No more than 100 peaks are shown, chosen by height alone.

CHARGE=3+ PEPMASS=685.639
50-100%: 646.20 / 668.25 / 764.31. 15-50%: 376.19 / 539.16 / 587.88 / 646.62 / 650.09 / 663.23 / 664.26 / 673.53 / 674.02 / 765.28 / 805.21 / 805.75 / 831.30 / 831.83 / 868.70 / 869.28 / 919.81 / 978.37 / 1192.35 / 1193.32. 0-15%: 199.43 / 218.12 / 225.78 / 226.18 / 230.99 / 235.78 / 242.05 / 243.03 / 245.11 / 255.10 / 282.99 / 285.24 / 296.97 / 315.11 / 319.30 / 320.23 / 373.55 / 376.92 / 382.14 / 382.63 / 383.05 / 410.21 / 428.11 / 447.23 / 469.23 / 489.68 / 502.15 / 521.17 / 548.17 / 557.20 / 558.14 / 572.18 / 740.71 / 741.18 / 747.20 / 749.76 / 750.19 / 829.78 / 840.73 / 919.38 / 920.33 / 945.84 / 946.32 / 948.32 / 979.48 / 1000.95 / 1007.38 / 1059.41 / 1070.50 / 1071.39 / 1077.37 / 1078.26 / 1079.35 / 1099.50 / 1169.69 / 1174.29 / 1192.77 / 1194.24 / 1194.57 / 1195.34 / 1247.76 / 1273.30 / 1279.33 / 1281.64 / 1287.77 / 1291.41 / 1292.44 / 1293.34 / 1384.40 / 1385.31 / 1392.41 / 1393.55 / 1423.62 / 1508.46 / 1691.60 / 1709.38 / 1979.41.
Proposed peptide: ENALEDEFEDVTDTAGTAK
Conf.: 99%
Modifications: none
Share of listed intensity explained: 58%
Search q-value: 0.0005
Organism: Saccharomyces cerevisiae
Measured neutral mass: 2053.895 Da
Peak assignments: 218.12: y2 | 296.97: b3-H2O | 319.30: y3 | 376.19: y4 | 382.63: y8++ | 410.21: b4-H2O | 428.11: b4 | 447.23: y5 | 489.68: y10++ | 539.16: b5-H2O or b9++ | 548.17: y6 | 557.20: b5 | 587.88: b10-H2O++ | 646.20: b11++ | 663.23: y7 | 664.26: y7 M+1 | 740.71: y14-H2O++ | 747.20: y8-NH3 | 749.76: y14++ | 764.31: y8 | 765.28: y8 M+1 | 805.21: b14++ or y15-H2O++ | 831.30: b15-H2O++ | 840.73: b15++ | 868.70: b16++ | 919.81: b17++ | 945.84: b18-H2O++ | 948.32: b8 | 978.37: y10 | 979.48: y10 M+1 | 1059.41: b9-H2O | 1077.37: b9 | 1078.26: b9 M+1 | 1174.29: b10-H2O | 1192.35: b10 | 1291.41: b11 | 1292.44: b11 M+1

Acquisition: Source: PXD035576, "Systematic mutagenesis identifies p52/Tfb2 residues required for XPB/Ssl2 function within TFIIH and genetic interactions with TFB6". Taxon: Saccharomyces cerevisiae. Experimental condition: material: Rad3-protein A immunoprecipitate (TFIIH) from whole-cell extract; medium: CSM minus leucine; extract: IgG pull-down, TEV elution, trypsin digest. Digested with trypsin. Mass spectrometer used: Orbitrap Eclipse. Fragment tolerance: 0.5 m/z.